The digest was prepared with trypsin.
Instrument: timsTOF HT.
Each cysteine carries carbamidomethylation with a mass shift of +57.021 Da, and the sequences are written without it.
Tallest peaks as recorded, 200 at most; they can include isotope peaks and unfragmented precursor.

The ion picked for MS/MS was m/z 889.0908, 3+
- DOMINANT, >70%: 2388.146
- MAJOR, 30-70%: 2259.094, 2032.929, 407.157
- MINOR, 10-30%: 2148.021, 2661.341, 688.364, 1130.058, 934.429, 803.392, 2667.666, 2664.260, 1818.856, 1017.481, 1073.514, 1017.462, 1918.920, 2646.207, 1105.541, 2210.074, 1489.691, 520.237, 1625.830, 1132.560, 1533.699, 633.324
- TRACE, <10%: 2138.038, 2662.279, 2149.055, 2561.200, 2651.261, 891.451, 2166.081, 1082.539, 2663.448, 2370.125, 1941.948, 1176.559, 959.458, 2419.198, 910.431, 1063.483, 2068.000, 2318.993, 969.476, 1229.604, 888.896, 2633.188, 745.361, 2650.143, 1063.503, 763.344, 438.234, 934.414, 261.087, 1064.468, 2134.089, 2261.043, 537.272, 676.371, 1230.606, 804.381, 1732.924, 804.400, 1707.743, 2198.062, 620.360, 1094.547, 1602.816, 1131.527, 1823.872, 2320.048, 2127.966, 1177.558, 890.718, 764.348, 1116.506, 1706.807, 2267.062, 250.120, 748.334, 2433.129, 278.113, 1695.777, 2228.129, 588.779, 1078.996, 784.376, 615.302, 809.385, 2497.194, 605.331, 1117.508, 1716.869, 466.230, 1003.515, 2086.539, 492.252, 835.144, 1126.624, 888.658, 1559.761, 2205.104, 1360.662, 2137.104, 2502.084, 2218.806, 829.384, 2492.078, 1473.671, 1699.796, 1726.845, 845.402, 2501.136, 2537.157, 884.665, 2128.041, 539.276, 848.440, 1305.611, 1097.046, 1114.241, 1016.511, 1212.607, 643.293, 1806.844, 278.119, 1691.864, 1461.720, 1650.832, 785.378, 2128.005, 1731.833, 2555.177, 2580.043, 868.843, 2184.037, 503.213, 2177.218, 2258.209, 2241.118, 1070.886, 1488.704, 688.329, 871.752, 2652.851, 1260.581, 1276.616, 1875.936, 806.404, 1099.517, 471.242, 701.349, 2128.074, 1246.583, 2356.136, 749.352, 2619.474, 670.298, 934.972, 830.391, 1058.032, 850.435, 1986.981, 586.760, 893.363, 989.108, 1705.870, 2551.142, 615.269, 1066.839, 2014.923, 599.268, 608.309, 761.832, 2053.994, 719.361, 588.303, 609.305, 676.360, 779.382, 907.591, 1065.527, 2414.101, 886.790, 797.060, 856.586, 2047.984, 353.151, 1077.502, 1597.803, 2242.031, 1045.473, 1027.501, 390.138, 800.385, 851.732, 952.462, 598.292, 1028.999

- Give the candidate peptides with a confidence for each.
  NYELIDVREPMELEMDGNIEGAK - 99%

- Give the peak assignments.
  2388.146 -> y21; 2259.094 -> y20; 2032.929 -> y18; 407.157 -> b3; 688.364 -> y7; 1130.058 -> y20^2; 934.429 -> y9; 803.392 -> y8; 1818.856 -> y16; 1073.514 -> y19^2; 1489.691 -> b12; 520.237 -> b4; 1132.560 -> b9; 1533.699 -> y14; 633.324 -> b5; 2370.125 -> y21-H2O; 1176.559 -> y11; 959.458 -> y17^2; 1063.483 -> y10; 1229.604 -> b10; 745.361 -> b12^2; 261.087 -> b2-NH3; 1230.606 -> b10 M+1; 804.400 -> y8 M+1; 1131.527 -> b19^2; 1177.558 -> y11 M+1; 250.120 -> a2; 278.113 -> b2; 588.779 -> y11^2; 615.302 -> b10^2; 605.331 -> a5; 1003.515 -> b8; 1360.662 -> b11; 2502.084 -> b22-NH3; 2501.136 -> b22-H2O; 1305.611 -> y12; 1212.607 -> b10-NH3; 2128.005 -> y19-H2O; 1731.833 -> b14; 503.213 -> b4-NH3; 2241.118 -> y20-H2O; 471.242 -> int ELID; 2014.923 -> y18-H2O; 1045.473 -> y10-H2O

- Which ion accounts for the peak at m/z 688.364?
  The ion y7 gives the peak at m/z 688.364; it corresponds to the last 7 residues (GNIEGAK), charge 1+.

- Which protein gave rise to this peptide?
  Rhodanese-like domain-containing protein (D1632_14205, A0A3M7L805), residues 11 to 33 (not unique: other genes encoding it, 1).

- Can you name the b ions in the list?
  b2, b3, b4, b5, b8, b9, b10, b11, b12, b14 and b19.

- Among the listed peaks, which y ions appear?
  y7, y8, y9, y10, y11, y12, y14, y16, y17, y18, y19, y20 and y21.